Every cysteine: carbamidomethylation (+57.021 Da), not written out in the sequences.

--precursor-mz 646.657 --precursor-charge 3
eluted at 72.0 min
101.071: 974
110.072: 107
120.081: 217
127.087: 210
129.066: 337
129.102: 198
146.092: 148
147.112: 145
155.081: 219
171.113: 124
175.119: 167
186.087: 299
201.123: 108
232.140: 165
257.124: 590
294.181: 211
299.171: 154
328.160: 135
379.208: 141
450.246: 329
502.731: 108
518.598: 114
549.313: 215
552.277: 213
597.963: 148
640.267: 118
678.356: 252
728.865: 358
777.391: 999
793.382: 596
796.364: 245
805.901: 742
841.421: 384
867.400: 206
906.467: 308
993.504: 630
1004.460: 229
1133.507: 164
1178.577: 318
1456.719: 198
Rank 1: AGQAGPPLLEHAGVGCEFK, confident
Modified residues: only the fixed ones
Intensity explained: 65%
Residues the ladder does not order: A1-G2, P7-L9, G13-G15, C16-E17
Fragment matches: a2 101.071 | imm(H) 110.072 | imm(F) 120.081 | internal GP-CO 127.087 | b2 129.066 | y1-H2O 129.102 | y1 147.112 | internal GP 155.081 | internal GQ 186.087 | b3 257.124 | y2 294.181 | b4 328.160 | y9++ 502.731 | b15++ 678.356 | y13++ 728.865 | y14++ 777.391 | y7 796.364 | y15++ 805.901 | y16++ 841.421 | y8 867.400 | y9 1004.460 | y10 1133.507 | y13 1456.719
Probable co-eluting peptide: IGQSLDEVAFGR/2 at m/z 646.34, with b2 171.113 | y1 175.119 | y2 232.140 | b3 299.171 | y3 379.208 | y4 450.246 | y5 549.313 | y7 793.382 | y8 906.467 | y9 993.504 | y11 1178.577

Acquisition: This sample is of Marchantia polymorpha origin. The sample: run type: fraction series; material: thallus with rhizoids; pooled conditions: Tak-1, Tak-2, Mpfer-1, Mpmri-1; extract: strong cation exchange fractionation; fraction: SCX fraction 7. Proteolysis: trypsin. Instrument: Q Exactive Plus (fragmentation by HCD).